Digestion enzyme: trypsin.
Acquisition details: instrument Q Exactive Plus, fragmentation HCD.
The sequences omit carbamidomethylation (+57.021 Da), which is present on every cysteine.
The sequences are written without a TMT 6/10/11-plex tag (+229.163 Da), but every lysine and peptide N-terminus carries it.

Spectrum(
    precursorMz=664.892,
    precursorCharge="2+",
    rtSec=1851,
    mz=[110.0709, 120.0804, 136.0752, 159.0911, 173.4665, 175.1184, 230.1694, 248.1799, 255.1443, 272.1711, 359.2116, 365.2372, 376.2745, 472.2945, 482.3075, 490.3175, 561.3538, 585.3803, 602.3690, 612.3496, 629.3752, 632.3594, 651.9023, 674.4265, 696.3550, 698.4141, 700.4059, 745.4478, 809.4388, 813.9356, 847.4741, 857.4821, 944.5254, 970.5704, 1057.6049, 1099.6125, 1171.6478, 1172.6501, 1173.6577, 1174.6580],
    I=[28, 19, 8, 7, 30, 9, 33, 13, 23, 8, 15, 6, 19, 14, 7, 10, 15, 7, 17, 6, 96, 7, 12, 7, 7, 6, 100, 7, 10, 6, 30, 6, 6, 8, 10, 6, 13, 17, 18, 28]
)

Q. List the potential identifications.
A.
1. ELIDFPLPR - 0.99

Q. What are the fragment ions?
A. 175.1184 = y1, 272.1711 = y2, 482.3075 = y4, 629.3752 = y5, 857.4821 = y7, 970.5704 = y8, 359.2116 = b1, 472.2945 = b2, 585.3803 = b3, 700.4059 = b4, 847.4741 = b5, 944.5254 = b6, 1057.6049 = b7, 255.1443 = y2-NH3, 612.3496 = y5-NH3, 120.0804 = imm. F, 230.1694 = cleaved tag

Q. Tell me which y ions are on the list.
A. y1, y2, y4, y5, y7 and y8.

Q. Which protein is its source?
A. Mitochondrial distribution and morphology protein 10 (MDM10, G0SFK6, Chaetomium thermophilum), residues 33 to 41.

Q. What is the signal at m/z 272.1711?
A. mz=272.1711; ion=y2; description=the last 2 residues (PR), charge 1+

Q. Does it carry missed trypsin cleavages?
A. None were missed.